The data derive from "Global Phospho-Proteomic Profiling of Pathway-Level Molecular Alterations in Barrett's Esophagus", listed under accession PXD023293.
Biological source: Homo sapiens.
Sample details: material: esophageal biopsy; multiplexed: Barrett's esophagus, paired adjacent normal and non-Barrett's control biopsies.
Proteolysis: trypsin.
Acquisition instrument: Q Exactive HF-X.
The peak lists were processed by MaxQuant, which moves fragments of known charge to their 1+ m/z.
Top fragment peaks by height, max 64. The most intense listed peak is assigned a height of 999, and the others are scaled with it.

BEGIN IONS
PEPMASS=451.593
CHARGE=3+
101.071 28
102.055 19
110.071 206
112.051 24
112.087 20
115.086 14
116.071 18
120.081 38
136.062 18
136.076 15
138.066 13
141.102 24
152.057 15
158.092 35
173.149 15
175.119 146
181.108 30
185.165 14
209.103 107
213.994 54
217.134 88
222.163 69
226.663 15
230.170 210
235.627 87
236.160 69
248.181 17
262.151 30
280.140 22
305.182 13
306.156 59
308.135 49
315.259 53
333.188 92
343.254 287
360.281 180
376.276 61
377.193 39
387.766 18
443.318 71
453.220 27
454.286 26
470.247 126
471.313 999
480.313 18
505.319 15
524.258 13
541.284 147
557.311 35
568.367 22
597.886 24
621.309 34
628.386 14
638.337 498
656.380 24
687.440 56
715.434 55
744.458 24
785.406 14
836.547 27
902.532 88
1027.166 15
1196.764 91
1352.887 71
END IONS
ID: [TMT6plex]-LQPFPAHASR, 99%
PTMs: a TMT 6/10/11-plex tag on the N-terminus
Matched intensity: 74%
Cleavages seen: 9 of 9
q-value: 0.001
Observed mass: 1351.757 Da
Peak assignments: [(175.119, "y1"), (262.151, "y2"), (333.188, "y3"), (470.247, "y4"), (235.627, "y4^2"), (541.284, "y5"), (638.337, "y6"), (785.406, "y7"), (343.254, "b1"), (471.313, "b2"), (568.367, "b3"), (715.434, "b4"), (158.092, "y1-NH3"), (453.220, "y4-NH3"), (524.258, "y5-NH3"), (621.309, "y6-NH3"), (454.286, "b2-NH3"), (315.259, "a1"), (443.318, "a2"), (687.440, "a4"), (181.108, "int(AH-CO)"), (209.103, "int(AH)"), (280.140, "int(AHA)"), (306.156, "int(PAH)"), (377.193, "int(PAHA)"), (101.071, "Imm-Q"), (110.071, "Imm-H"), (112.087, "Imm-R-NH3"), (120.081, "Imm-F"), (230.170, "whole tag")]